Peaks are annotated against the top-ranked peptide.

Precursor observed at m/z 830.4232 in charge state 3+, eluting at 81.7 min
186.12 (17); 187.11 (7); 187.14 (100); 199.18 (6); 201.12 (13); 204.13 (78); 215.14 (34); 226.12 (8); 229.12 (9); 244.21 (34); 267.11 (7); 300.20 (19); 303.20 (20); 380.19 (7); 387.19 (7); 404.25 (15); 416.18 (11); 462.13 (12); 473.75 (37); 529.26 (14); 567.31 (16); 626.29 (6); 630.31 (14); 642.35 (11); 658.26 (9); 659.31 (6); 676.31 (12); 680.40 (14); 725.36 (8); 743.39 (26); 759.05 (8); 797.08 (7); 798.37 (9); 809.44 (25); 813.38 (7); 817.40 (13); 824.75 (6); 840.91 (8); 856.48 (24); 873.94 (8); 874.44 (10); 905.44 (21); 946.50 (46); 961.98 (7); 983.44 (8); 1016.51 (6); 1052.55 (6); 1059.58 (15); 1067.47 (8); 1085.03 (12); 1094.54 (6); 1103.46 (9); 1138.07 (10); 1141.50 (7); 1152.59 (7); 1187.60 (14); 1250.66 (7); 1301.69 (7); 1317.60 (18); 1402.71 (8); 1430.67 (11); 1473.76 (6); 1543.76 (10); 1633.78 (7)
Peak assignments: 204.13 y2 +GK | 303.20 y3 +V | 404.25 y4 +T | 567.31 y5 +Y | 680.40 y6 +I | 809.44 y7 +E | 946.50 y8 +H | 473.75 y8^2 | 1059.58 y9 +I | 1402.71 y12 +DDL | 1473.76 y13 +A | 1633.78 y14 +C(cam) | 817.40 y14^2 | 873.94 y15^2 +I | 1138.07 y20^2 | 759.05 y20^3 | 215.14 b2 +TL | 387.19 b4 +GD | 630.31 b6 +KD | 743.39 b7 +I | 856.48 b8 +I | 1016.51 b9 +C(cam) | 1317.60 b12 +ADD | 659.31 b12^2 | 1430.67 b13 +L | 1543.76 b14 +I | 840.91 b15^2 +H | 905.44 b16^2 +E | 961.98 b17^2 +I | 186.12 y2-18 | 187.11 y2-17 | 1085.03 b19-18^2 | 187.14 a2 | 824.75 prec-17^3 | 201.12 internal-TV | 229.12 internal-DI | 267.11 internal-HE | 380.19 internal-IHE | 416.18 internal-GDKD | 462.13 internal-C(cam)ADD | 874.44 y15^2+i
Shortlist: {"TLGDKDIIC(cam)ADDLIHEIYTVGK": 0.99}
PTMs: carbamidomethylation on C9
Formula: C109H177N27O37S
Theoretical neutral mass: 2488.2519 Da
Precursor mass error: -1.7 ppm
Cleavages seen: 16 of 21
Source protein: 60S ribosomal protein L7, putative (EHI_010650, C4LYV2)
Measured neutral mass: 2488.248 Da
Order taken from the database: T1-L2, G3-D4, K5-D6, G21-K22

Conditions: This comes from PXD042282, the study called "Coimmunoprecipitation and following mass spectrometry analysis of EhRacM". Organism(s): Entamoeba histolytica HM-1:IMSS. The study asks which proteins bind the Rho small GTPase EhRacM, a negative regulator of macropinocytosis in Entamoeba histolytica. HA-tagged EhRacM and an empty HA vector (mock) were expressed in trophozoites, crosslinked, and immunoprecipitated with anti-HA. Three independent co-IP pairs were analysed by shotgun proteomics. Recorded for this sample: strain: HM-1:IMSS; material: trophozoites; genotype: empty vector (pEhEx-HA mock); treatment: DSP crosslinking; medium: BIS medium; extract: anti-HA co-immunoprecipitation eluate. The protease used was trypsin. Run on Orbitrap Fusion Lumos.